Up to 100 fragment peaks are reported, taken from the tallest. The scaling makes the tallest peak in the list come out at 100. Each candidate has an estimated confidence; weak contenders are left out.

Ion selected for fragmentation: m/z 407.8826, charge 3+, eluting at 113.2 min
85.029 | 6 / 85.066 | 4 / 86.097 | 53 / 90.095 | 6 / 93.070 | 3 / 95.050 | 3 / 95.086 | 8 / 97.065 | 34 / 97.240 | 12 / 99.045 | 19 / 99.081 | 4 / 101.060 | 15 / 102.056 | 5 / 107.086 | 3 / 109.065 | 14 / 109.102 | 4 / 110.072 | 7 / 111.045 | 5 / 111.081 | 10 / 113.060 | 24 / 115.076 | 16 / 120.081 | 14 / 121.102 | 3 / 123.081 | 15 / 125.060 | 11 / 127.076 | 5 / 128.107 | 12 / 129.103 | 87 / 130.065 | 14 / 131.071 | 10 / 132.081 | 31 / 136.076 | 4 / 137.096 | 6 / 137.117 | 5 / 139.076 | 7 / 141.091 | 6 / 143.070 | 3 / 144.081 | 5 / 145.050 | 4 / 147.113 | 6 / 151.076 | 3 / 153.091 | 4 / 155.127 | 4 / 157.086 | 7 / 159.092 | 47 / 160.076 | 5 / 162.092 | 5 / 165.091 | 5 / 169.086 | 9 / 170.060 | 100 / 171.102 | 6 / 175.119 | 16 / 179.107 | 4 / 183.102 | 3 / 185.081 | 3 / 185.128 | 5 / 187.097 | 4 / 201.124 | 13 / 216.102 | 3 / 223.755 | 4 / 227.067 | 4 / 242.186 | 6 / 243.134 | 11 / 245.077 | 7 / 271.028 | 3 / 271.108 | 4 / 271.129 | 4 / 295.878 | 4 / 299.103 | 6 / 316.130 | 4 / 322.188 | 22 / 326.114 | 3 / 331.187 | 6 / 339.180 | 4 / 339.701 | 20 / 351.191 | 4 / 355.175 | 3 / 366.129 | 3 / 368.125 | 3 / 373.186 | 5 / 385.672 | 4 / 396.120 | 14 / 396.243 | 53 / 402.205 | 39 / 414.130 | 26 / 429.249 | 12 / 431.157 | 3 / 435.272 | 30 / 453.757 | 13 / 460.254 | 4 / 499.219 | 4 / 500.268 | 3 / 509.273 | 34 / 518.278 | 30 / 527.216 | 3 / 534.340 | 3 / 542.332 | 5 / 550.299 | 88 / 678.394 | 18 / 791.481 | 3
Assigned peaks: 175.119 y1, 322.188 y2, 435.272 y3, 550.299 y4, 678.394 y5, 339.701 y5^2, 791.481 y6, 396.243 y6^2, 453.757 y7^2, 518.278 y8^2, 316.130 b2, 431.157 b3, 331.187 y5-17^2, 509.273 y8-18^2, 299.103 b2-17, 414.130 b3-17, 527.216 b4-17, 385.672 b6-17^2, 402.205 p-17^3, 242.186 internal-LK, 245.077 internal-Q(+0.98)D, 86.097 immonium L/I, 120.081 immonium F, 159.092 immonium W
ID: WQ(+0.98)DLKDLFR [99%]
Molecular formula: C57H84N14O16
Theoretical neutral mass: 1220.6190 Da
Share of listed intensity explained: 43%
Bonds covered: 8 of 8
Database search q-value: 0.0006
From protein: FI21236p1 (rump, Q9VHC7)
Position in protein: 70-78
Observed mass: 1220.626 Da
Residues whose order the peaks leave open: none

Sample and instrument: The sample originates from Drosophila melanogaster. Sample details: strain: S2R+; material: cells; silac mix: Hakai knockdown (heavy) vs lacZ control knockdown (light), forward. Enzyme used for proteolysis: trypsin. Run on Q Exactive Plus, fragmented with HCD.